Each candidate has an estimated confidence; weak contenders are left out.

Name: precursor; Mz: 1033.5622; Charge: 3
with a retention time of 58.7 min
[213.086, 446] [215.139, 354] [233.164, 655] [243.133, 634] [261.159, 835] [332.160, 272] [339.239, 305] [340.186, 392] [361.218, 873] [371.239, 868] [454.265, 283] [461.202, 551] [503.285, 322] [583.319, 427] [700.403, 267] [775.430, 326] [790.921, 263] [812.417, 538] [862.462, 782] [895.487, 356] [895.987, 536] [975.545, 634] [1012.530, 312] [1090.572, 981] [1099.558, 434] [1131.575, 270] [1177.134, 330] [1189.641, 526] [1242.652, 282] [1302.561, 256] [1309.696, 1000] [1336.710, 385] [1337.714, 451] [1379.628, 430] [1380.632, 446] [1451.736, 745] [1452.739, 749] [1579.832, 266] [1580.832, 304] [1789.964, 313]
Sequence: FLIELMHQSPIPIKDFVDISSIVDSVR (99%)
PTMs: none | Elemental formula: C142H228N34O41S | Share of listed intensity explained: 70% | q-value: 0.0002 | Observed mass: 3097.665 Da
Fragment ions:
215.139	int(IE-CO)
233.164	a2
243.133	int(IE)
261.159	b2
339.239	int(PIK)
361.218	y3
454.265	int(PIKD)
503.285	b4
700.403	int(PIKDFV)
775.430	y7
862.462	y8
895.487	y16++
895.987	y16++ iso1
975.545	y9
1012.530	b8
1090.572	y10
1099.558	b9
1189.641	y11
1309.696	b11
1336.710	y12
1337.714	y12 iso1
1451.736	y13
1452.739	y13 iso1
1579.832	y14
1580.832	y14 iso1
1789.964	y16

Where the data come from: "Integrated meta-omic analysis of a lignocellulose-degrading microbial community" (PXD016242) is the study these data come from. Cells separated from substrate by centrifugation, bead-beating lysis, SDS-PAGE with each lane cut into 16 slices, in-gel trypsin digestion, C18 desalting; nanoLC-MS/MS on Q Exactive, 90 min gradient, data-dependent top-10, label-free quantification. Sample conditions: organism: SEM1b microbial consortium (Ruminiclostridium thermocellum, Coprothermobacter proteolyticus, Methanothermobacter thermautotrophicus and others); material: cells from culture; medium: spruce cellulose medium; time: 18 h. The proteins were cleaved with trypsin. Instrument = Q Exactive; fragmentation = HCD.